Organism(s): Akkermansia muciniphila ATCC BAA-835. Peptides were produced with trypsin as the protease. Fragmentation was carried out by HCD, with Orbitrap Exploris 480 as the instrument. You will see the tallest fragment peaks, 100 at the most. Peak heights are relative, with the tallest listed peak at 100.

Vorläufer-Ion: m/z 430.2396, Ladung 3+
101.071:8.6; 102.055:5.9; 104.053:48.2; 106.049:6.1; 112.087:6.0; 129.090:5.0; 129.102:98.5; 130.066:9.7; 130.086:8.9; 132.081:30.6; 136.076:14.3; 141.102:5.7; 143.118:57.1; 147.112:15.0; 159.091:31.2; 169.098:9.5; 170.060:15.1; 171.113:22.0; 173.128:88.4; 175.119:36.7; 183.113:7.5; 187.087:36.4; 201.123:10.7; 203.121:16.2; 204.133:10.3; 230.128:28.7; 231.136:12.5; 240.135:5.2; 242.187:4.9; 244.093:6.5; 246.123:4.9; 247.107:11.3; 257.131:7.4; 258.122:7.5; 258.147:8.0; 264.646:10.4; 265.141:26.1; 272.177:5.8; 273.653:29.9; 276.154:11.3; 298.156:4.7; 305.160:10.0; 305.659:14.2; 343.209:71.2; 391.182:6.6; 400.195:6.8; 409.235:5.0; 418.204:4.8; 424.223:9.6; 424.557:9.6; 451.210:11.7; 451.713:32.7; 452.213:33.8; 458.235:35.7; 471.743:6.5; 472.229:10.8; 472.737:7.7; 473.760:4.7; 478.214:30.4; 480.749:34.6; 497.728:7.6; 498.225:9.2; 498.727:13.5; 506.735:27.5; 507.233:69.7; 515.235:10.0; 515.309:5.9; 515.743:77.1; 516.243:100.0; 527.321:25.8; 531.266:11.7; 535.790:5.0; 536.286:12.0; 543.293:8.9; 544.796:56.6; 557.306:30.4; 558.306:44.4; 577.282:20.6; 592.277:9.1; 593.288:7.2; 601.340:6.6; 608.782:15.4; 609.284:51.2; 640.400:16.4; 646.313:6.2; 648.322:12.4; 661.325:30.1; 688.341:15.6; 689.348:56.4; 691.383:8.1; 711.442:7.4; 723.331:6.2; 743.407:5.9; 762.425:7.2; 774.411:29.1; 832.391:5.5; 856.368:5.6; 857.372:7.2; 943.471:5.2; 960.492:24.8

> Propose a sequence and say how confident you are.
1. SLKWLDQRDK - confident

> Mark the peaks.
y1 (147.112), y4++ (273.653), y5 (661.325), y6 (774.411), y7 (960.492), y7++ (480.749), y8++ (544.796), y9++ (601.340), b2 (201.123), b6 (743.407), y1-H2O (129.102), y1-NH3 (130.086), y4-H2O++ (264.646), y4-NH3++ (265.141), y7-NH3 (943.471), y7-H2O++ (471.743), y8-H2O++ (535.790), y8-NH3++ (536.286), b2-H2O (183.113), a2 (173.128), int DQR (400.195), int KWLD (543.293), immonium Q (101.071), immonium R-NH3 (112.087), immonium W (159.091)
Probable co-eluting peptide: GLMVDPAR/2 at m/z 429.73, with b2 (171.113), y1 (175.119), y3 (343.209), y4 (458.235), y5 (557.306), y6 (688.341)